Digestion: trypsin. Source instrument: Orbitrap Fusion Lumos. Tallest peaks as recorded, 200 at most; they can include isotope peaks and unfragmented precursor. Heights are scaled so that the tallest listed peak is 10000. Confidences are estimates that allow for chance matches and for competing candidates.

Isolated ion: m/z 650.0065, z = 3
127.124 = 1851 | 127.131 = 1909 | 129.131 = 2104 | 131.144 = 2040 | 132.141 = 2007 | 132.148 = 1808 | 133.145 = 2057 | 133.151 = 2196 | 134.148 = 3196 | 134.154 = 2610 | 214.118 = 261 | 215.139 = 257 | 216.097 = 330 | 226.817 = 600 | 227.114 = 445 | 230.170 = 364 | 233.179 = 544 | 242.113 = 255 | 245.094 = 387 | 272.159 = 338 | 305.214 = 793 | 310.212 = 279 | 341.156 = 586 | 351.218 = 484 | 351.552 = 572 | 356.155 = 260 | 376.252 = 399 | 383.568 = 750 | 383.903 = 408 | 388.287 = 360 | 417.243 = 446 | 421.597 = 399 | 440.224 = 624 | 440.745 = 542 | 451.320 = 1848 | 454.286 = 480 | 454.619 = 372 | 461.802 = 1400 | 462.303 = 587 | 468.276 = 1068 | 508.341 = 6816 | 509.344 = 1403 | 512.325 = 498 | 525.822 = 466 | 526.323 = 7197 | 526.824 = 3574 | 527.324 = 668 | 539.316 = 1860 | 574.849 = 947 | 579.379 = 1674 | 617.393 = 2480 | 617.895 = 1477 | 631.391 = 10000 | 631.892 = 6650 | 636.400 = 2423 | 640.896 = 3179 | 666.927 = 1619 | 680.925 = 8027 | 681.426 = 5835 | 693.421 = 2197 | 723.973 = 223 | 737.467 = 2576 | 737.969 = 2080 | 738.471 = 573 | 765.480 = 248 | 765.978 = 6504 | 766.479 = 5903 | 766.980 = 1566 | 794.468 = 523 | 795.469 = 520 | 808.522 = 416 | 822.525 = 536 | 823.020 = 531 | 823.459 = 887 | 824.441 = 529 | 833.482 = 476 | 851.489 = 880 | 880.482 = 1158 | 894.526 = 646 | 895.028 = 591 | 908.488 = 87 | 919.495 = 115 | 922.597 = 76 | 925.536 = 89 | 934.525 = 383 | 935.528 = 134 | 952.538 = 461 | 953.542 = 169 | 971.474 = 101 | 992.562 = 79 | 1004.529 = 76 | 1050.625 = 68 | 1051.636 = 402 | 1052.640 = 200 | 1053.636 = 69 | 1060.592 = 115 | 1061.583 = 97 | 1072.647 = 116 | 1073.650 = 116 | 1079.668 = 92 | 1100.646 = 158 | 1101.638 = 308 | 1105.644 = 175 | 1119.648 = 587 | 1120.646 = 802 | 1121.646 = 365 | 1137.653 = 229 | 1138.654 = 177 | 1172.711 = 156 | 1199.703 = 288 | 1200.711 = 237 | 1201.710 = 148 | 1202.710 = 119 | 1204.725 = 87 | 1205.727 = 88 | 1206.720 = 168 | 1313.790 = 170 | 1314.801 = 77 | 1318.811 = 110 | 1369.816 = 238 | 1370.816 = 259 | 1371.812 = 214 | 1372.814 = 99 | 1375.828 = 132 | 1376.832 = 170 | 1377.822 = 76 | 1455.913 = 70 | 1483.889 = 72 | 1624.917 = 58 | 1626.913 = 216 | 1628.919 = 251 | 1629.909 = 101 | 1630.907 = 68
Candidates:
- (+304.21)-YAVGQGPM(+15.99)WVVVNAH | 90%
Modifications: a TMTpro tag on the N-terminus and oxidation on M8
Molecular formula: C83[13C]7H135N21[15N]2O23S
Theoretical neutral mass: 1946.9997 Da
Precursor mass error: -1.1 ppm
Share of listed intensity explained: 21%
Backbone bonds with an ion: 9 of 14
Neutral mass: 1946.998 Da
Order not shown by the fragments: V3-Q5, W9-V11, A14-H15
Fragment ions:
127.124,reporter
127.131,reporter
129.131,reporter
131.144,reporter
132.141,reporter
132.148,reporter
133.145,reporter
133.151,reporter
134.148,reporter
134.154,reporter
227.114,y2+
305.214,cleaved tag
341.156,y3+
440.224,y4+
468.276,b1+
539.316,b2+
795.469,a5+
823.459,b5+
824.441,y7+
880.482,b6+
971.474,y8+
1004.529,y9-CH4SO+
Probable second peptide in the scan: (+304.21)-ANK(+304.21)EPLVLGITGTGGAGK(+304.21) [z=4] - y1+ 451.320, y2+ 508.341, y3+ 579.379, y4+ 636.400, y5+ 693.421, y6+ 794.468, y7+ 851.489, b3+ 922.597, y8+ 952.538, b4+ 1051.636